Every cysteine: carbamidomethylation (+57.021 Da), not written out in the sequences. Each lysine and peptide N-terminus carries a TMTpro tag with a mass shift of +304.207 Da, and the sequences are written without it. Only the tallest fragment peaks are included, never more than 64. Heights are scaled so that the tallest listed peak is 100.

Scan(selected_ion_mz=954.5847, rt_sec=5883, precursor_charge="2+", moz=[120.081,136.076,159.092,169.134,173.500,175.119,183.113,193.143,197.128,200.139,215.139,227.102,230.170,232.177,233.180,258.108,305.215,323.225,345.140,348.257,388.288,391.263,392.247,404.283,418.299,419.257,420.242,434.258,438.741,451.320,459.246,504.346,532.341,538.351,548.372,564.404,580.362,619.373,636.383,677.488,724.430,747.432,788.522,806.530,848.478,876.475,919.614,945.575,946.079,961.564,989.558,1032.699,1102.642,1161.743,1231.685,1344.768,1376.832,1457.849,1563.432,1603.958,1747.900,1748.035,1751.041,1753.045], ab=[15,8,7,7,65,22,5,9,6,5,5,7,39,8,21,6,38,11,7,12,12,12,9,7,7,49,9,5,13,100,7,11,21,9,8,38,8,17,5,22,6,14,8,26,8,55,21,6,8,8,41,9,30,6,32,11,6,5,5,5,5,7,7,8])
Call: NLSQEIIELLK
Estimated probability: 99%
Modified residues: only the fixed ones | Monoisotopic mass: 1907.1589 Da | Share of listed intensity explained: 61% | Protein match: UTP20 small subunit processome component (Utp20, F1LXT3) | Location: 2701-2711 | Neutral mass: 1907.155 Da
Labelled peaks: {"y1": 451.320, "y2": 564.404, "y3": 677.488, "y4": 806.530, "y5": 919.614, "y6": 1032.699, "y7": 1161.743, "y9": 1376.832, "b1": 419.257, "b2": 532.341, "b3": 619.373, "b4": 747.432, "b5": 876.475, "b6": 989.558, "b7": 1102.642, "b8": 1231.685, "b9": 1344.768, "b10": 1457.849, "y4-H2O": 788.522, "a1": 391.263, "a2": 504.346, "a5": 848.478, "a6": 961.564, "parent-H2O^2": 945.575, "parent-NH3^2": 946.079, "internal QE": 258.108, "internal SQE": 345.140, "whole tag": 305.215}

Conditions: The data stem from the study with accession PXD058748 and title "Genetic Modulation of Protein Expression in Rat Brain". The sample comes from Rattus norvegicus. Sample conditions: material: whole brain. Digestion of the proteins employed trypsin. Spectra were acquired by HCD fragmentation; the instrument was Orbitrap Fusion.